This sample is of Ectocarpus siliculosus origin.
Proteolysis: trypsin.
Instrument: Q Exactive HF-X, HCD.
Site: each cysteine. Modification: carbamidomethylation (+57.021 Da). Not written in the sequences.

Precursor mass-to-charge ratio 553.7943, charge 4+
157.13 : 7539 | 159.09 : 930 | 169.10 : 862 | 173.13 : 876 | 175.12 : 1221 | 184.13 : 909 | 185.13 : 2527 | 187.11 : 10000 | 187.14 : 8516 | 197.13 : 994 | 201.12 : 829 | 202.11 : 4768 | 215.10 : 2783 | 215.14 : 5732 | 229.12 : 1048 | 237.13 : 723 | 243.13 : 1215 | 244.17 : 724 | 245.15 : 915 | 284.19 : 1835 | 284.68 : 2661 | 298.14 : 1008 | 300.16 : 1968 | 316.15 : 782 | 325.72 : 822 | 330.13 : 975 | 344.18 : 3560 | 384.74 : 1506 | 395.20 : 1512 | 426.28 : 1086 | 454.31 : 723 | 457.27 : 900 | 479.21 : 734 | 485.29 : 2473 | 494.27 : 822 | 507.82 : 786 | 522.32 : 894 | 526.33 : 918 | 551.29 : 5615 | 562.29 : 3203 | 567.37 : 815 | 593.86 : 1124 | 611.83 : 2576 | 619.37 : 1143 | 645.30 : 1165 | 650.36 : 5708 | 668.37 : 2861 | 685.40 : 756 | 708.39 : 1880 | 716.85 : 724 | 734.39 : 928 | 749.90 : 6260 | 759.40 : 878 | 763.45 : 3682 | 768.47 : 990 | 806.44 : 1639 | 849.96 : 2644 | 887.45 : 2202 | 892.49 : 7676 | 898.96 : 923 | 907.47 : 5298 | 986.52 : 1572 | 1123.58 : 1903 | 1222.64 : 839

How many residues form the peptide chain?
It contains 19 residues.

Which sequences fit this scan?
ALDVDSLYIVHVQCNR[Methyl]APK
Confidence: secure, 98%
Could also be: none found

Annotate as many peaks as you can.
a2 157.13
b2 185.13
y2 244.17
int DSL-H2O 298.14
b3 300.16
int DSL 316.15
int DVD 330.13
int DSLY 479.21
y9^2 562.29
y10^2 611.83
y11^2 668.37
y12^2 749.90
y6 759.40
y13^2 806.44
y14^2 849.96
y7 887.45
y15-NH3^2 898.96
y15^2 907.47
y8 986.52
y9 1123.58
Likely also present: TLEIVGVGYR (2+), giving y1 175.12, b2 215.14, b3 344.18, y3 395.20, b4 457.27, y4 494.27, y5 551.29, y6 650.36, y7 763.45, y8 892.49